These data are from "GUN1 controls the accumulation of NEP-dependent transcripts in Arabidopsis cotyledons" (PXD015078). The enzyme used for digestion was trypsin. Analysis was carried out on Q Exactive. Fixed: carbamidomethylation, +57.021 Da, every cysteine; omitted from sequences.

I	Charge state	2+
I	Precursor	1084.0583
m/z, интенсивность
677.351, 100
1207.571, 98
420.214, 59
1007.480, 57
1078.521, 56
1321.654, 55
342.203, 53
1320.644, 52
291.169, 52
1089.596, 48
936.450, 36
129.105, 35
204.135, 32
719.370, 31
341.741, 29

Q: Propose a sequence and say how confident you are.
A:
* LLDFTEKLEAACVGTVESGK (confidence 99%)

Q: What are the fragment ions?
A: y2 = 204.14, y3 = 291.17, b3 = 342.20, y4 = 420.21, y7 = 677.35, b6 = 719.37, y9 = 936.45, y10 = 1007.48, y11 = 1078.52, b9 = 1089.60, y12 = 1207.57, y13 = 1320.64, y13+i = 1321.65

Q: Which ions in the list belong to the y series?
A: y2, y3, y4, y7, y9, y10, y11, y12 and y13.